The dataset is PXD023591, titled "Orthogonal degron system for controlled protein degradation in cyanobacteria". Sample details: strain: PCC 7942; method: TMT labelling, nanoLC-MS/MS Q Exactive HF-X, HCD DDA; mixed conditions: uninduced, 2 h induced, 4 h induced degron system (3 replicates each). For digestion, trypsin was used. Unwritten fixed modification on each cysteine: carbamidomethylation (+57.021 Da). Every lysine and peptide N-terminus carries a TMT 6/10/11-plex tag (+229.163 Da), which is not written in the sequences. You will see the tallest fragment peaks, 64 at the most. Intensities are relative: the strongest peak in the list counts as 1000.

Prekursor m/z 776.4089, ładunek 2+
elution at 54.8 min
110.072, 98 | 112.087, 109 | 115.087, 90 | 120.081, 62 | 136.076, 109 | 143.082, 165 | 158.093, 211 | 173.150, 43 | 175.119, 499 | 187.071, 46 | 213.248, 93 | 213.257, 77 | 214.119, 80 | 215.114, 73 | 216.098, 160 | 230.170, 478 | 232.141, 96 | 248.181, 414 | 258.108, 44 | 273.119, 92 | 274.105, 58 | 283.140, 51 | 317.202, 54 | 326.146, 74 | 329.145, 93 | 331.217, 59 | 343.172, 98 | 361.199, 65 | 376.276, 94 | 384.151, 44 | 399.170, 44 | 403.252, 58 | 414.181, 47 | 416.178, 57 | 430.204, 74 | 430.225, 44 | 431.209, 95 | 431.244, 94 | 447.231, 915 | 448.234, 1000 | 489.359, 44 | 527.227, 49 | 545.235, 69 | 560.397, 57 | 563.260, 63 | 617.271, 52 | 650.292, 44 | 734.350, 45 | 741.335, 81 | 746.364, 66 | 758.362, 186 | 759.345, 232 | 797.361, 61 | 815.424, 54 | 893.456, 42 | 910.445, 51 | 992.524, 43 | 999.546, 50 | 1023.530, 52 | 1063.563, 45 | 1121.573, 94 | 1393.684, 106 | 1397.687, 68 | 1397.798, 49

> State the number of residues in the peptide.
Number of residues: 11.

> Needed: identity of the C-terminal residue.
R = arginine.

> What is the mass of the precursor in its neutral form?
Result 1550.803 Da; calc: (m/z − 1.00728) × 2.

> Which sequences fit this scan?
{"SNPWTLAYQSR": 0.99}

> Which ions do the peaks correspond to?
112.09 is R-NH3 immonium; 136.08 is Y immonium; 158.09 is y1-NH3; 175.12 is y1; 230.17 is intact tag; 317.20 is b1; 403.25 is a2; 431.24 is b2; 815.42 is b5; 999.55 is b7; 1121.57 is y9
Probably mixed in: TFNETAVALK (2+, m/z 776.46): 376.28 is y1; 489.36 is y2; 560.40 is y3; 893.46 is b6; 992.52 is b7; 1063.56 is b8